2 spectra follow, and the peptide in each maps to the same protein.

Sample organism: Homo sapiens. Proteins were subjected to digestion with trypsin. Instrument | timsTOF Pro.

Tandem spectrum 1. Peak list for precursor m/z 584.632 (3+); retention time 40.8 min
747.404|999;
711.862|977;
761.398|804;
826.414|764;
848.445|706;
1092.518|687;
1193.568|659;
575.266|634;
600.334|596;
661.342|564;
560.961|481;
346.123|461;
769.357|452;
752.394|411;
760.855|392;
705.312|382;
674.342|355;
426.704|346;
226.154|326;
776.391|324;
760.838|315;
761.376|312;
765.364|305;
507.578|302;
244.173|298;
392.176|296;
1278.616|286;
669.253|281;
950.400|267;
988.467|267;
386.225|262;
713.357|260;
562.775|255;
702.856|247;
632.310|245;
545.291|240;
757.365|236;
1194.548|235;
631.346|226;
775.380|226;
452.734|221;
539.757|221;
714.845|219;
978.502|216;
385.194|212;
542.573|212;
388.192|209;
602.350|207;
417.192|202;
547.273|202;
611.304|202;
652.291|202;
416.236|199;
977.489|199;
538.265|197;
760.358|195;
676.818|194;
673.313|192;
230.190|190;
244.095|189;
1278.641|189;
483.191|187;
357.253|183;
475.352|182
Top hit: TEVTKTDETFENLPK
Confidence in the match: 0.99
Lower-ranked matches: none close
Marked peaks: y2-H2O = 226.154, TDE internal = 346.123, y3 = 357.253, b7^2 = 388.192, y5 = 600.334, y11^2 = 661.342, y12-H2O^2 = 702.856, y12^2 = 711.862, y6 = 747.404, y13-H2O^2 = 752.394, b7-H2O = 757.365, y13^2 = 761.398, b7 = 775.380, y7 = 848.445, y8 = 977.489, b9-NH3 = 988.467, y9 = 1092.518, y10 = 1193.568

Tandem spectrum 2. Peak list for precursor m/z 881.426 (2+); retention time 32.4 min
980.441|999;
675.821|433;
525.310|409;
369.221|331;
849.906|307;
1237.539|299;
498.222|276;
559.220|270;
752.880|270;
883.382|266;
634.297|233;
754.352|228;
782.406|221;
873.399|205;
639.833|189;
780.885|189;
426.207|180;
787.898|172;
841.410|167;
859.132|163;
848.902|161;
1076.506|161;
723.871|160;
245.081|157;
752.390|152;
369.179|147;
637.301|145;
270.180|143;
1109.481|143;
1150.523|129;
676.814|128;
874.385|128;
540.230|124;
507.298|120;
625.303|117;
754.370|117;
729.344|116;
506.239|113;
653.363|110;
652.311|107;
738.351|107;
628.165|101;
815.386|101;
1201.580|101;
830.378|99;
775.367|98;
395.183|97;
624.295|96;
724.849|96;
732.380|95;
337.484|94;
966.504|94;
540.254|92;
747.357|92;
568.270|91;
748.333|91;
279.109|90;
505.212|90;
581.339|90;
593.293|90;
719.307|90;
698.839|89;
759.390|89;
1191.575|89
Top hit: GGSPIIQEPEEPSEHR
Confidence in the match: 0.99
Lower-ranked matches: none close
Marked peaks: b6-H2O = 507.298, b6 = 525.310, PEEPS internal = 540.230, y5 = 625.303, b7 = 653.363, y11^2 = 675.821, y6 = 754.352, y13^2 = 780.885, b8 = 782.406, y14-H2O^2 = 815.386, y7 = 883.382, y8 = 980.441, y9 = 1109.481, y10 = 1237.539

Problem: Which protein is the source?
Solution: Ankyrin-2 (ANK2, Q01484).